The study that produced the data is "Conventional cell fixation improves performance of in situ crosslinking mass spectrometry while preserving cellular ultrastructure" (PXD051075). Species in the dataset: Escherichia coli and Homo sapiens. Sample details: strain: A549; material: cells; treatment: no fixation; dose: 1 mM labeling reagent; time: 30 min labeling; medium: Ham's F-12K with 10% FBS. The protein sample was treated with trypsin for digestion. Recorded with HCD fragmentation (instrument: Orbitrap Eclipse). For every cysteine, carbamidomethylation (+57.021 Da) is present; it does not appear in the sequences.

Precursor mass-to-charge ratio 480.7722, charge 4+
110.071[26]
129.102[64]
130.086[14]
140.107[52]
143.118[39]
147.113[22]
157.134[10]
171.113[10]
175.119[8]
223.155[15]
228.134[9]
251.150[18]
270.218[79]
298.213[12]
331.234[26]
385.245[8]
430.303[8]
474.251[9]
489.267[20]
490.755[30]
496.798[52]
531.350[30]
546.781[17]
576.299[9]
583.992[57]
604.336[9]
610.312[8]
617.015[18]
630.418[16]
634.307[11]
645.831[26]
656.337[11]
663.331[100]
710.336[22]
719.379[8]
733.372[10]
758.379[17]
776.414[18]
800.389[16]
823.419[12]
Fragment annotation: H immonium at 110.07, y1-H2O at 129.10, y1-NH3 at 130.09, a2 at 143.12, y1 at 147.11, b2 at 171.11, y2 at 331.23, internal TVK(prop) at 385.25, y3 at 430.30, y9^2 at 496.80, y4 at 531.35, y16^3 at 583.99, y17^3 at 617.02, y5 at 630.42, b13^2 at 645.83, b6 at 656.34, b8 at 800.39
Interpretation: AVAREESGKPGAHVTVK(prop)K (0.90)
Theoretical neutral mass: 1919.0589 Da
Mass error: +0.4 ppm
Backbone bonds with an ion: 10 of 17
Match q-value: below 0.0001
Protein match: Heterogeneous nuclear ribonucleoproteins A2/B1 (HNRNPA2B1, P22626)
Stretches of unproven order: A3-E6, S7-G8, P10-H13